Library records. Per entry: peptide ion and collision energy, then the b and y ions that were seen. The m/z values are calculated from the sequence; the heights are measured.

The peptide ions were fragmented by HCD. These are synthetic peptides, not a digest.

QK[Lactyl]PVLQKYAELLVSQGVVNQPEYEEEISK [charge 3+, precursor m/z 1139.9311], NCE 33
147.113 11 y1
234.145 22 y2
329.182 6 b2
347.229 11 y3
476.271 13 y4
564.824 6 b9 2+
605.314 11 y5
629.346 16 b10 2+
638.387 12 b5
685.888 14 b11 2+
734.357 13 y6
897.420 17 y7
1081.055 11 y19 2+
1123.515 100 y9
1251.574 11 y10
1365.617 27 y11
1370.768 9 b11
1464.685 27 y12
1620.775 15 y14

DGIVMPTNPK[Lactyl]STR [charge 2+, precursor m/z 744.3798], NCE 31
173.056 3 b2
175.119 11 y1
276.167 3 y2
286.140 61 b3
363.199 3 y3
387.709 1 y6 2+
486.759 20 y8 2+
516.249 5 b5
552.279 7 y9 2+
563.315 3 y4
657.324 1 b12 2+
660.367 13 y5
686.866 1 y12 2+
774.410 6 y6
875.458 4 y7
972.511 100 y8
1103.551 35 y9
1125.561 1 b10
1202.620 14 y10
1372.725 1 y12

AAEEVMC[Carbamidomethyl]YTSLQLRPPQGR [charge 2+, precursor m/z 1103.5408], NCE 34
143.081 15 b2
175.119 47 y1
272.124 27 b3
401.167 41 b4
500.235 11 b5
554.305 100 y5
903.461 19 y15 2+
967.982 11 y16 2+
1652.777 24 b14

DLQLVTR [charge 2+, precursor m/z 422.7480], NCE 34
175.119 74 y1
229.118 29 b2
276.167 30 y2
357.177 14 b3
375.235 62 y3
488.319 100 y4
616.378 93 y5

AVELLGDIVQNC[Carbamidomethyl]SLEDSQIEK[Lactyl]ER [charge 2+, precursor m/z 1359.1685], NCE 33
171.113 50 b2
175.119 46 y1
300.155 100 b3
304.162 24 y2
413.239 75 b4
504.278 39 y3
526.324 29 b5
583.345 13 b6
633.320 54 y4
698.372 53 b7
746.404 24 y5
811.456 19 b8
874.463 13 y6
961.495 72 y7
1076.522 44 y8
1205.564 34 y9
1318.649 16 y10
1399.689 9 b13
1405.681 49 y11

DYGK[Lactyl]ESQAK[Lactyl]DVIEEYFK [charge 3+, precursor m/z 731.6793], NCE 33
147.113 39 y1
279.098 22 b2
294.181 30 y2
457.245 36 y3
536.235 24 b4
586.287 33 y4
665.278 23 b5
715.330 63 y5
752.310 10 b6
828.414 100 y6
880.368 10 b7
927.482 35 y7
951.405 35 b8
1042.509 89 y8
1242.625 27 y9
1313.662 15 y10

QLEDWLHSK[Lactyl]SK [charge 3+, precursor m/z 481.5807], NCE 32
147.113 65 y1
234.145 21 y2
242.150 22 b2
329.680 50 y5 2+
386.222 34 y6 2+
434.261 27 y3
461.725 8 b7 2+
479.261 24 y7 2+
505.241 11 b8 2+
521.293 44 y4
536.775 39 y8 2+
601.296 42 y9 2+
648.815 3 b10 2+
657.838 12 y10 2+
658.352 100 y5
771.436 30 y6
957.515 1 y7
1072.542 2 y8